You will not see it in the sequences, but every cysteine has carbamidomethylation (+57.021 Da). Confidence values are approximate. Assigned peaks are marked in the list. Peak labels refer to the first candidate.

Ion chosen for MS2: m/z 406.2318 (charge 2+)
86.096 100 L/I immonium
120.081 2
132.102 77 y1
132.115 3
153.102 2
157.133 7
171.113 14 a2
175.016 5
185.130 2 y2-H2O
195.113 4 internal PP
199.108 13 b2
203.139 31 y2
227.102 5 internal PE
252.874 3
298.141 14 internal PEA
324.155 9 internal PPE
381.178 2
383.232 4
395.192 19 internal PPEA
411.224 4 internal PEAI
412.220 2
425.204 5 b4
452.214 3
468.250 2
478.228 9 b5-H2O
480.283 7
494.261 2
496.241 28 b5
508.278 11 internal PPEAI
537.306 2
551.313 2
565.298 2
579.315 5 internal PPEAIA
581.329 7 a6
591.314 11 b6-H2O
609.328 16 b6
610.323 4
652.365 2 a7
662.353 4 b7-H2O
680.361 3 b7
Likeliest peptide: TPPEAIAL
Estimated confidence: 0.98
Mods: none
Mass error: +0.4 ppm
Bond coverage: 5 of 7
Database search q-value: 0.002
Neutral mass: 810.449 Da
Termini: one end was not made by the enzyme
Residues the ladder does not order: T1-P2, P3-E4

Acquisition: The biological material was derived from Homo sapiens. Conditions of this sample: treatment: GSK3 beta kinase. enzyme=trypsin. Run on Orbitrap Exploris 480, fragmented with HCD.